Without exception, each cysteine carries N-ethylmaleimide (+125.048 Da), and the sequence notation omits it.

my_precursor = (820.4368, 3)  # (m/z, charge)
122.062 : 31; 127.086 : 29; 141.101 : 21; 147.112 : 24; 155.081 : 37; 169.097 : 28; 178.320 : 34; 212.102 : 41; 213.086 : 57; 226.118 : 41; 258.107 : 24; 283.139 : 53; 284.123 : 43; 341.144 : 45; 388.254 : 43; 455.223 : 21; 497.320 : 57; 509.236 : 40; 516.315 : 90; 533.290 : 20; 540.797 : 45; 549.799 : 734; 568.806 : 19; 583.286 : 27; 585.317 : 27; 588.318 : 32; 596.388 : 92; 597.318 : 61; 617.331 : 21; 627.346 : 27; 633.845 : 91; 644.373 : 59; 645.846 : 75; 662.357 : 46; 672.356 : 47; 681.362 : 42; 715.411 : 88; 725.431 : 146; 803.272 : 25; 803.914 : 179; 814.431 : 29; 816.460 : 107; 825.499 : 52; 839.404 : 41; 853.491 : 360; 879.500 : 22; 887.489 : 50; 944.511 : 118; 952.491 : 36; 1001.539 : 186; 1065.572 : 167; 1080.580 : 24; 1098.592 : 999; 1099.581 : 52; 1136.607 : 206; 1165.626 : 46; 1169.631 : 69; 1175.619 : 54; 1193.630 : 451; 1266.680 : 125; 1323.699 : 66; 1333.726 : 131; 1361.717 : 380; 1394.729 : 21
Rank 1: ARGLVVEQPDAGPAPGGATAQGAGAIK
P(correct): 99%
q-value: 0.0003
Peak identities: internal GP-CO (127.086), internal PA-CO (141.101), y1 (147.112), internal GP (155.081), internal PA (169.097), internal PGG (212.102), internal PD (213.086), internal QP (226.118), internal EQ (258.107), internal APGG (283.139), internal PDA (284.123), internal QPD (341.144), y4 (388.254), internal PGGATA (455.223), b5 (497.320), internal PDAGPA (509.236), y6 (516.315), b10^2+ (533.290), y13-H2O^2+ (540.797), y13^2+ (549.799), b11^2+ (568.806), y14^2+ (585.317), b12-H2O^2+ (588.318), b6 (596.388), b12^2+ (597.318), y7-NH3 (627.346), y15^2+ (633.845), y7 (644.373), b13^2+ (645.846), y16^2+ (662.357), b14-H2O^2+ (672.356), b14^2+ (681.362), y8 (715.411), b7 (725.431), y19^2+ (803.914), prec-H2O^3+ (814.431), y9 (816.460), a8 (825.499), b8 (853.491), y10 (887.489), y11 (944.511), y12 (1001.539), b10 (1065.572), y13-H2O (1080.580), y13 (1098.592), b11 (1136.607), a12 (1165.626), y14 (1169.631), b12-H2O (1175.619), b12 (1193.630), y15 (1266.680), y16 (1323.699), a14 (1333.726), b14 (1361.717), y17 (1394.729)

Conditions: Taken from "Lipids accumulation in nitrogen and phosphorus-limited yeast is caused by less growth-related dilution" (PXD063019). Organisms in this study: Yarrowia lipolytica and Rhodotorula toruloides. Sample details: strain: IFO0880; material: cells; method: label-free data-dependent acquisition, Orbitrap Fusion Lumos. The protease here was trypsin. Frag. method: HCD.